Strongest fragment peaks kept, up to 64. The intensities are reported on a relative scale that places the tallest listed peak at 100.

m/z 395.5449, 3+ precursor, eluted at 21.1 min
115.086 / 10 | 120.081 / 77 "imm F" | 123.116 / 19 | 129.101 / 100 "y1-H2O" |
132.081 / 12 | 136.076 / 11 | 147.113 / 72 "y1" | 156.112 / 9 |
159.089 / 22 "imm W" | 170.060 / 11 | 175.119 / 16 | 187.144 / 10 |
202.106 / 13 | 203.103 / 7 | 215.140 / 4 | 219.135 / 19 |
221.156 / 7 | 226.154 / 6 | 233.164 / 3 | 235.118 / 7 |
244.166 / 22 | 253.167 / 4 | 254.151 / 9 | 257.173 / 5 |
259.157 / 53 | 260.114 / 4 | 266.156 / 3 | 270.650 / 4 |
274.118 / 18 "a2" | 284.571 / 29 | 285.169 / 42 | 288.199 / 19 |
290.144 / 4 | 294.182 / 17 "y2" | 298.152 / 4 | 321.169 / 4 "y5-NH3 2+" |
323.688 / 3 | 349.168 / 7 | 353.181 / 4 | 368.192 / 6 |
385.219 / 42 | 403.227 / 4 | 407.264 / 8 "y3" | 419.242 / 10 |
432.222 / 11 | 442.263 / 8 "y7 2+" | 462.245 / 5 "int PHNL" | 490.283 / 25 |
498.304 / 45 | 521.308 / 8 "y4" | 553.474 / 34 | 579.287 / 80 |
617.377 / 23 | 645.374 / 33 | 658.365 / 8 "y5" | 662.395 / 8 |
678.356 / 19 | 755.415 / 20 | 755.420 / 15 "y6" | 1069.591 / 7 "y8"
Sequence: DWKPHNLFK (0.99)
PTMs: none | Theoretical neutral mass: 1183.6138 Da | Mass error: -0.8 ppm | Share of listed intensity explained: 33% | Bond coverage: 8 of 8 | Neutral mass: 1183.613 Da

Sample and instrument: For digestion, trypsin was used.